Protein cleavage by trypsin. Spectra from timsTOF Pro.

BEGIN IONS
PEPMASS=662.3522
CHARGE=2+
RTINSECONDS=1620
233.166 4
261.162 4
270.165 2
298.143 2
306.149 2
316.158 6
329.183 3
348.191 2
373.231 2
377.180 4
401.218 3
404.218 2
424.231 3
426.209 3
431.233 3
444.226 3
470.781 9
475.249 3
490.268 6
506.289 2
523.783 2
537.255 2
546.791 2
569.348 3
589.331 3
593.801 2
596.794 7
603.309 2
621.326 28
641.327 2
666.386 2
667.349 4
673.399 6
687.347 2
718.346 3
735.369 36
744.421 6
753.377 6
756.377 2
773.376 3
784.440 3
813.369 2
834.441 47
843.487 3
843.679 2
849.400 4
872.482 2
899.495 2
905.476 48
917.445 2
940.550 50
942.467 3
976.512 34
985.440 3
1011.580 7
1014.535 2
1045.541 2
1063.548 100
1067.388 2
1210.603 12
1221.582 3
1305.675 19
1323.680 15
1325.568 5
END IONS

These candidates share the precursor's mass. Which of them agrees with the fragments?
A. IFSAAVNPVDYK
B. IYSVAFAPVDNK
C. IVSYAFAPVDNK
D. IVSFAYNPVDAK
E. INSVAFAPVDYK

A, that is, IFSAAVNPVDYK.

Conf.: very high, 99%
Peaks accounted for:
1063.548	y10
905.476	y8
834.441	y7
735.369	y6
976.512	y9
621.326	y5
1210.603	y11
596.794	y11-H2O++
490.268	b5
233.166	a2
377.180	internal FSAA
261.162	b2
444.226	y8-H2O++
718.346	y6-NH3
401.218	b4-H2O
329.183	internal SAAV
589.331	b6
1045.541	y10-H2O
348.191	b3
1014.535	b10
899.495	b9
603.309	y5-H2O